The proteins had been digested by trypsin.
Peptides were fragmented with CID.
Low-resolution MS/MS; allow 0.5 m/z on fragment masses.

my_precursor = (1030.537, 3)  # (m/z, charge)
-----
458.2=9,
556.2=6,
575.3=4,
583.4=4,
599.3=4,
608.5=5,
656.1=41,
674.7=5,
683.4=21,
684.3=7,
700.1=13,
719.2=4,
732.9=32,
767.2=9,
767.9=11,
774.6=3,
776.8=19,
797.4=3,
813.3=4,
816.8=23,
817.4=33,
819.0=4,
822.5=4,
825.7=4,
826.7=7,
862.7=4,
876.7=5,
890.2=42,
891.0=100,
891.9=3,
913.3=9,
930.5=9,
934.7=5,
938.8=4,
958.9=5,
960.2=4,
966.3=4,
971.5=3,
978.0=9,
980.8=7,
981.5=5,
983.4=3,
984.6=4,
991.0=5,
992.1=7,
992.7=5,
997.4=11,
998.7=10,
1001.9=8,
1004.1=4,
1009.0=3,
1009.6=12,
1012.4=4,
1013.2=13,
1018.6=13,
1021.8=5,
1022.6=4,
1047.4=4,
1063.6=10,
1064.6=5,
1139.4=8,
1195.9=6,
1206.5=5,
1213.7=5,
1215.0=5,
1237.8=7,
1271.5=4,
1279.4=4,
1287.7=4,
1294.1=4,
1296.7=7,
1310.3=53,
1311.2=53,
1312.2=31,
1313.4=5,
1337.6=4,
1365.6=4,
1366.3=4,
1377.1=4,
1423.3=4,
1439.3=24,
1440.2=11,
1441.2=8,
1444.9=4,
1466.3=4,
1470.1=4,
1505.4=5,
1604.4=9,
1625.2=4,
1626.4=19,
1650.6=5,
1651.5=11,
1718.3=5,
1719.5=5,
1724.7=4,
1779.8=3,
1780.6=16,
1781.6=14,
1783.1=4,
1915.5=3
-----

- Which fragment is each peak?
  y5 (700.1) | y12 (1310.3) | y12 2+ (656.1) | y13 (1439.3) | y16 (1724.7) | y16 2+ (862.7) | b11 2+ (683.4) | b12 2+ (732.9) | b13 2+ (776.8) | b14 (1650.6) | b15 (1779.8) | b15 2+ (891.0) | b16 2+ (938.8) | b24 2+ (1296.7) | y19-H2O 2+ (997.4) | b13-H2O 2+ (767.2) | b14-H2O 2+ (816.8) | b21 2+ or y10-NH3 (1139.4) | y12 isotope (1311.2) | y13 isotope (1440.2)

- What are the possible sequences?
  * [TMT6plex]-LRPAEGQPSSLVSVEPGQGGTITTC[Carbamidomethyl]YR	99%